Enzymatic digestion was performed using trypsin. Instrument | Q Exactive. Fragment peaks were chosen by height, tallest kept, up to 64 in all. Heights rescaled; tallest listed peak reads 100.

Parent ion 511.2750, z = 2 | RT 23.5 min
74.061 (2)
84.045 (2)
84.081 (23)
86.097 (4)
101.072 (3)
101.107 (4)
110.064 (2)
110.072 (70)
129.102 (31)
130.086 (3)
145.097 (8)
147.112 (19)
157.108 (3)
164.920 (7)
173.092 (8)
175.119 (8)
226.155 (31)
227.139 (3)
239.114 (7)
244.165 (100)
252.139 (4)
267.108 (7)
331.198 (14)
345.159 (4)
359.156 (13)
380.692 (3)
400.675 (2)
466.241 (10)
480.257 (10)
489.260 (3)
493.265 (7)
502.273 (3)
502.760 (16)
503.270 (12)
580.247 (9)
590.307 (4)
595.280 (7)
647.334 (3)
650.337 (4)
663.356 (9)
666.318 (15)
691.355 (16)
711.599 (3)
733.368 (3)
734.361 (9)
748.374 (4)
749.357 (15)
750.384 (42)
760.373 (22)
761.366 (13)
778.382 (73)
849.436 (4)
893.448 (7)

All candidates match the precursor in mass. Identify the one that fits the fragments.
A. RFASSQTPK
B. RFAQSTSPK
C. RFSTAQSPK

B, that is, RFAQSTSPK. Ion types: b and y; matched: 4 for A, 9 for B and 5 for C.

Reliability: 0.99
Fragment matches: [(147.112, "y1 +K"), (244.165, "y2 +P"), (331.198, "y3 +S"), (647.334, "y6 +QST"), (503.270, "b4"), (252.139, "b4^2+"), (590.307, "b5 +S"), (691.355, "b6 +T"), (778.382, "b7 +S"), (129.102, "y1-18"), (130.086, "y1-17"), (226.155, "y2-18"), (227.139, "y2-17"), (760.373, "b7-18"), (380.692, "b7-18^2+"), (663.356, "a6"), (750.384, "a7"), (502.273, "precursor-18^2+"), (502.760, "precursor-17^2+"), (74.061, "imm(T)"), (84.045, "imm(Q-17)"), (84.081, "imm(K-17)"), (101.072, "imm(Q)"), (101.107, "imm(K)")]
Likely also present: HEQGAGHM[Oxidation]AEGYAR (3+, m/z 510.56): y1 175.119, b2 267.108, y4 466.241, b6 580.247, y5 595.280, y6 666.318